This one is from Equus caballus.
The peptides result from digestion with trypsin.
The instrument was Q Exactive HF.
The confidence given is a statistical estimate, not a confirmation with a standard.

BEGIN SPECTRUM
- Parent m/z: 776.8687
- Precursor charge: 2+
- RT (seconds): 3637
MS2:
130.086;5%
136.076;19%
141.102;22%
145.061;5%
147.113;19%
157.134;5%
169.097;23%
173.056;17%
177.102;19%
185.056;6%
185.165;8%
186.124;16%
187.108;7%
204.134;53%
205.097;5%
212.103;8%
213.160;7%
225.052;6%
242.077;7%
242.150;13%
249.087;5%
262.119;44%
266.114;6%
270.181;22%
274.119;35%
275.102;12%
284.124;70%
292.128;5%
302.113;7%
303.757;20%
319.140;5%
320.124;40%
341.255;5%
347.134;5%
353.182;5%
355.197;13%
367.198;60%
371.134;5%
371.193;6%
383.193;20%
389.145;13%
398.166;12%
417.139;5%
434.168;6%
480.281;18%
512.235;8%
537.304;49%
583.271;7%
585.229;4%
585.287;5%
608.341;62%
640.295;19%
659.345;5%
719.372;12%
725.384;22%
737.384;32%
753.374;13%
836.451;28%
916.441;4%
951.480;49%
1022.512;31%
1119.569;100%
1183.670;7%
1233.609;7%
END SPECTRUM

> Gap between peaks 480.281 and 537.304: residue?
gap=57.023; residue=glycine (G); residue mass=57.021

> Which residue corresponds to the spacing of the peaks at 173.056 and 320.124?
It works out to 147.068, which fits phenylalanine (F) (residue mass 147.068).

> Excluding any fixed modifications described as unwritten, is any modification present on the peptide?
Nope.

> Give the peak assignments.
147.113	y1 +K
204.134	y2 +G
367.198	y3 +Y
480.281	y4 +L
537.304	y5 +G
608.341	y6 +A
737.384	y7 +E
836.451	y8 +V
951.480	y9 +D
1022.512	y10 +A
1119.569	y11 +P
1233.609	y12 +N
173.056	b2 +DG
320.124	b3 +F
434.168	b4 +N
130.086	y1-NH3
186.124	y2-H2O
187.108	y2-NH3
719.372	y7-H2O
302.113	b3-H2O
417.139	b4-NH3
585.229	b6-NH3
145.061	a2
292.128	a3
141.102	internal-PA-CO
169.097	internal-PA
177.102	internal-GF-CO
205.097	internal-GF
212.103	internal-NP
242.150	internal-AGL
262.119	internal-FN
284.124	internal-PAD
319.140	internal-GFN
371.193	internal-EAGL
383.193	internal-PADV
398.166	internal-NPAD
512.235	internal-PADVE
583.271	internal-PADVEA
136.076	imm. Y

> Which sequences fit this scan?
1. DGFNPADVEAGLYGK (prob. 99%)